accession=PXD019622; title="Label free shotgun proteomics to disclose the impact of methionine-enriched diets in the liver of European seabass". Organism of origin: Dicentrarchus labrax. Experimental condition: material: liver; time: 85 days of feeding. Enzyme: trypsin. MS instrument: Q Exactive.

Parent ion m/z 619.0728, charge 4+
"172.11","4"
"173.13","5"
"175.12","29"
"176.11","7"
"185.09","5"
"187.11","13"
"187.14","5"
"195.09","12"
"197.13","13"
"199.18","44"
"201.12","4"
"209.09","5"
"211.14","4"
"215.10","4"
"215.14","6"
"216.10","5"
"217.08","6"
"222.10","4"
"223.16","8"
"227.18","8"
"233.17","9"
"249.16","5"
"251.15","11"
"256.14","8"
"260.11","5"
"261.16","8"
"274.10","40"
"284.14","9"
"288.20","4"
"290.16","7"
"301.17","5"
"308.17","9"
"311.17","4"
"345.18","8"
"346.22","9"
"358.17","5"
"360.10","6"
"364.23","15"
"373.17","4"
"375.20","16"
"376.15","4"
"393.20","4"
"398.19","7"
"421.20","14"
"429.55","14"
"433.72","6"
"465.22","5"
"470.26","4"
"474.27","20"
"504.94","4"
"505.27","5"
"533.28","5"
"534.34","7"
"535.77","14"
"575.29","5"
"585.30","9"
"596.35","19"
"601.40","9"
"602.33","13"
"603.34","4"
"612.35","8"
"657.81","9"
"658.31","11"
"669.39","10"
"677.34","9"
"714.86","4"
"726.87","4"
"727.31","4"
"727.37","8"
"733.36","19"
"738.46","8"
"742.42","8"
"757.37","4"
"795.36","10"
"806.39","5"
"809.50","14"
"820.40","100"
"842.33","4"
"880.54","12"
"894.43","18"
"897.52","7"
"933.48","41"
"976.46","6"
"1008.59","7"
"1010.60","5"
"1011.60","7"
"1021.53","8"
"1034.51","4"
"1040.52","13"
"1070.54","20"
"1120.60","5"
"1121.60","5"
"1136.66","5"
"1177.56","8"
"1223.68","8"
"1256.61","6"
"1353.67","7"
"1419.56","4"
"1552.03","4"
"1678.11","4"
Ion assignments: 173.13 is IS-CO internal; 175.12 is y1; 187.11 is DV-CO internal; 195.09 is HG internal; 197.13 is VP internal; 199.18 is a2; 201.12 is IS internal; 215.10 is DV internal; 223.16 is IH-CO internal; 227.18 is b2; 251.15 is IH internal; 256.14 is PW-CO internal; 260.11 is MQ internal; 284.14 is PW internal; 308.17 is IHG internal; 346.22 is b3-H2O; 358.17 is y3-NH3; 360.10 is DED internal; 364.23 is b3; 373.17 is KDE internal; 375.20 is y3; 421.20 is PWH internal; 474.27 is y4; 534.34 is b5; 535.77 is y9++; 585.30 is y5-NH3; 602.33 is y5; 677.34 is y11++; 726.87 is y12++; 733.36 is y6; 820.40 is y7; 933.48 is y8; 1021.53 is b9; 1070.54 is y9; 1120.60 is b10; 1121.60 is b10 M+1; 1256.61 is y10; 1353.67 is y11
Interpretation: LIHGLKDEDVPWHISMQVAER, secure
Modified residues: none
Calculated mass: 2472.2584 Da
Precursor error: +1.5 ppm
Share of listed intensity explained: 54%
Bonds covered: 14 of 20
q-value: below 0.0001
Observed mass: 2472.262 Da